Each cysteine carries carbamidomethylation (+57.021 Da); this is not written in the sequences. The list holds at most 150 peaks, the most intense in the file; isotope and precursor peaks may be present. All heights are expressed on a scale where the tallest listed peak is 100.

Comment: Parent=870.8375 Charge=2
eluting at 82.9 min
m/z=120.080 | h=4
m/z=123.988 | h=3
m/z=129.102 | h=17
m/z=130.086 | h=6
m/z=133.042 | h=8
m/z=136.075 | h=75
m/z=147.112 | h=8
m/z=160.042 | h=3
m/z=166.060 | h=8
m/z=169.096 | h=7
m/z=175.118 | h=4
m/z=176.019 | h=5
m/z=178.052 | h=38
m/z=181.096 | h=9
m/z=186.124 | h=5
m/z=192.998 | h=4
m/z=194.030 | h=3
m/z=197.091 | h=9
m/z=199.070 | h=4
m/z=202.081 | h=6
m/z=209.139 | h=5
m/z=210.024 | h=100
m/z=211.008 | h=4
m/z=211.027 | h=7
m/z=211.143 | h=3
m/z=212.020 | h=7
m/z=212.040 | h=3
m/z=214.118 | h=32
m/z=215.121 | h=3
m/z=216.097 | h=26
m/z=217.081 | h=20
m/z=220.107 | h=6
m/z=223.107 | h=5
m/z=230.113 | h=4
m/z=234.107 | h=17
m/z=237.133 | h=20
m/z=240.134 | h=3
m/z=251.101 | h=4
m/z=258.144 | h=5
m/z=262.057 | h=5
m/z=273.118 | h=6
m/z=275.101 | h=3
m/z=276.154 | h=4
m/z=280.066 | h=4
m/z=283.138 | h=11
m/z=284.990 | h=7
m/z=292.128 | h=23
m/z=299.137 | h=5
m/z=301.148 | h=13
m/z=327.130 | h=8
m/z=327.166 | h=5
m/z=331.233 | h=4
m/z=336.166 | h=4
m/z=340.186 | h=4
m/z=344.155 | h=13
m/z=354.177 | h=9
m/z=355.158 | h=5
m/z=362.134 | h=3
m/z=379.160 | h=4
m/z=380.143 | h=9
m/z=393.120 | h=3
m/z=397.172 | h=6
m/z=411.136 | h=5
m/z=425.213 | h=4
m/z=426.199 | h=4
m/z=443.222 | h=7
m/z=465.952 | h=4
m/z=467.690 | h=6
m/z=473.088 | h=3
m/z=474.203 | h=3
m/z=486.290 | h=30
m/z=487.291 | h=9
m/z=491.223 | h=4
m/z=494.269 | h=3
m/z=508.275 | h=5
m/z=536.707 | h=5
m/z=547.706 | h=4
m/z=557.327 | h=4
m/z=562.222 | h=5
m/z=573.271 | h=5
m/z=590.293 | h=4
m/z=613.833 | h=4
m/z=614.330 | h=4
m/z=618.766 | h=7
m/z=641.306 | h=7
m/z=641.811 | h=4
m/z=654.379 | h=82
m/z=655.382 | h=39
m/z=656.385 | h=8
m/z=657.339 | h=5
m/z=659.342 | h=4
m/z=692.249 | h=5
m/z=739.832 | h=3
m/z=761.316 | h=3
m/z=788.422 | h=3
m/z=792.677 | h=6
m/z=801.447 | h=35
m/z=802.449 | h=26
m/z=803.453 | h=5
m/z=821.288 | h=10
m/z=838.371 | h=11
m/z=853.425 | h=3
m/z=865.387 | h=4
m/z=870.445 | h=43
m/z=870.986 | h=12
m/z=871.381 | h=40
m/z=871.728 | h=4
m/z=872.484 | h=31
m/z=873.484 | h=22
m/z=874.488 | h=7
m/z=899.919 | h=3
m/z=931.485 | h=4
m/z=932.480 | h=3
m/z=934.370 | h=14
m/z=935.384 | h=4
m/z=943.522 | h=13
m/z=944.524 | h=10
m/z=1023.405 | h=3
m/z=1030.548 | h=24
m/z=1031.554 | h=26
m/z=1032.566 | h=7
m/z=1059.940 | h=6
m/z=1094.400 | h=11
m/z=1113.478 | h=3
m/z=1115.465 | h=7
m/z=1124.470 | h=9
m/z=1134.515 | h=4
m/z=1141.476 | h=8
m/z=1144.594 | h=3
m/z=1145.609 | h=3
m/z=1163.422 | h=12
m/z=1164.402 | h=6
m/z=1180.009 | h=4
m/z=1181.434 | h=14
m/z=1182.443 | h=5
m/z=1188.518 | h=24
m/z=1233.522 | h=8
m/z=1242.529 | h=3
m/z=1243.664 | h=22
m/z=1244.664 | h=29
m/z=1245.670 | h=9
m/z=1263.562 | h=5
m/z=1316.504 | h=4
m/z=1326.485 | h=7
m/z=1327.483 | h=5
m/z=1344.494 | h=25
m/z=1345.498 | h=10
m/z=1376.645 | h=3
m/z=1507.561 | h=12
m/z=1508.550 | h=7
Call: KCQCDELCSYYQS (very high, 99%)
Chemical formula: C70H105N19O27S3; Calculated monoisotopic mass: 1739.6589 Da; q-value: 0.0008; Protein match: Vitronectin (VTN, P04004); Position in protein: 37-49; Taxon: Homo sapiens; Observed mass: 1739.660 Da; Termini: one end was not made by the enzyme; Residues the ladder does not order: K1-D5, Q12-S13
Peaks accounted for: 234.107 (y2), 397.172 (y3), 692.249 (b5), 821.288 (b6), 934.370 (b7), 467.690 (b7^2), 1094.400 (b8), 547.706 (b8^2), 1181.434 (b9), 1344.494 (b10), 1507.561 (b11), 216.097 (y2-H2O), 217.081 (y2-NH3), 379.160 (y3-H2O), 380.143 (y3-NH3), 1163.422 (b9-H2O), 1164.402 (b9-NH3), 1326.485 (b10-H2O), 1316.504 (a10), 133.042 (immonium C(cam)), 136.075 (immonium Y), 1182.443 (b9 iso1), 1327.483 (b10-H2O iso1), 1345.498 (b10 iso1)

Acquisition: Organisms in this study: Homo sapiens and Mus musculus. The protease used was trypsin. Instrument = Q Exactive.